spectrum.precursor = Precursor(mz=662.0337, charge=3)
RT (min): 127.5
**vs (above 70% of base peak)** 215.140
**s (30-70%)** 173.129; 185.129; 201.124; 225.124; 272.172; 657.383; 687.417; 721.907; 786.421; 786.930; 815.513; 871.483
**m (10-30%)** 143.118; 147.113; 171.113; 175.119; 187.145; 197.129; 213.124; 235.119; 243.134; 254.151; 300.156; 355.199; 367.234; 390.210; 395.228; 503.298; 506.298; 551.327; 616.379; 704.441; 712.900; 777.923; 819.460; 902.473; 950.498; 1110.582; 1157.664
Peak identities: 175.119 = y1, 390.210 = y3, 503.298 = y4, 616.379 = y5, 687.417 = y6, 815.513 = y7, 1157.664 = y10, 657.383 = y12++, 721.907 = y13++, 786.421 = y14++, 871.483 = y16++, 243.134 = b2, 300.156 = b3, 712.900 = y13-H2O++, 777.923 = y14-NH3++, 225.124 = b2-H2O, 395.228 = b4-H2O, 215.140 = a2, 143.118 = internal-LG-CO, 171.113 = internal-LG, 185.129 = internal-AL, 786.930 = y14++ 13C
What it could be:
1) ELGLEEGVDNLKALIQSR | near certain
PTMs: none
Chemical formula: C85H146N24O30
Monoisotopic mass: 1983.0637 Da
Cleavages seen: 12 of 17
Protein: DnaJ homolog subfamily C member 9 (Dnajc9, Q91WN1)
Observed mass: 1983.079 Da
Stretches of unproven order: E1-L2, G7-V8, D9-L11, Q16-S17

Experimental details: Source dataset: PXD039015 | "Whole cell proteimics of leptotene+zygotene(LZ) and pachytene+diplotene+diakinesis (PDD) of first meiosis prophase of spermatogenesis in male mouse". The sample originates from Mus musculus. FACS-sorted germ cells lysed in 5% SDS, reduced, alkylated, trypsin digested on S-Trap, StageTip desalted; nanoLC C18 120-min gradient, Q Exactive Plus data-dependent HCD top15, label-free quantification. Enzyme used for proteolysis: trypsin. Instrument used: Q Exactive Plus. Fragmentation used: HCD.